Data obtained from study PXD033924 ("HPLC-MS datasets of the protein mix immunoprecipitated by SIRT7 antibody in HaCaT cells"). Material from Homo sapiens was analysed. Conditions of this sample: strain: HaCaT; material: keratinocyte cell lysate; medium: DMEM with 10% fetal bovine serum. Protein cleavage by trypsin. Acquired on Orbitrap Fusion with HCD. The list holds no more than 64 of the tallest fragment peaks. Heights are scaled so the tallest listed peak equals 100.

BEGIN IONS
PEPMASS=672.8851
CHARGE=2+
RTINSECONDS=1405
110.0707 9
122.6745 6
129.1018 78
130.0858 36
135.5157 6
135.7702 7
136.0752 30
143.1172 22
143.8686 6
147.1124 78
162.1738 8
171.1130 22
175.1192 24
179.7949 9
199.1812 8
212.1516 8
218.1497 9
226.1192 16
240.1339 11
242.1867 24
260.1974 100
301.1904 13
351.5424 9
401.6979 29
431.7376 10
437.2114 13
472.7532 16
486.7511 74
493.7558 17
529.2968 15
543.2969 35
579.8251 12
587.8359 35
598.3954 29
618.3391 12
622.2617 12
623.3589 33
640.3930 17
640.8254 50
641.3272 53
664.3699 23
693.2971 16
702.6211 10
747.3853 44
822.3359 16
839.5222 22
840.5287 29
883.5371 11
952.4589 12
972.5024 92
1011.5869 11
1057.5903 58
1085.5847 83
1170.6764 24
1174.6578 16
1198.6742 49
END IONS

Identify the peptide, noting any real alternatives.
VAYQREPQILK (prob. 99%)

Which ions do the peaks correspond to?
y1-H2O	129.1018
y1-NH3	130.0858
imm Y	136.0752
a2	143.1172
y1	147.1124
b2	171.1130
int PQ	226.1192
y2-H2O	242.1867
y2	260.1974
b8 2+	486.7511
b9 2+	543.2969
y9 2+	587.8359
y5	598.3954
b5	618.3391
y10 2+	623.3589
parent-NH3 2+	664.3699
b6	747.3853
y7	883.5371
b8	972.5024
y8	1011.5869
a9	1057.5903
b9	1085.5847
a10	1170.6764
y9	1174.6578
b10	1198.6742

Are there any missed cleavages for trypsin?
1 left uncut: after R5.

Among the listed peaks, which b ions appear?
b2, b5, b6, b8, b9 and b10.

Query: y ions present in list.
y1, y2, y5, y7, y8, y9 and y10.

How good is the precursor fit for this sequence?
Error -0.4 ppm vs. calculated m/z 672.8853.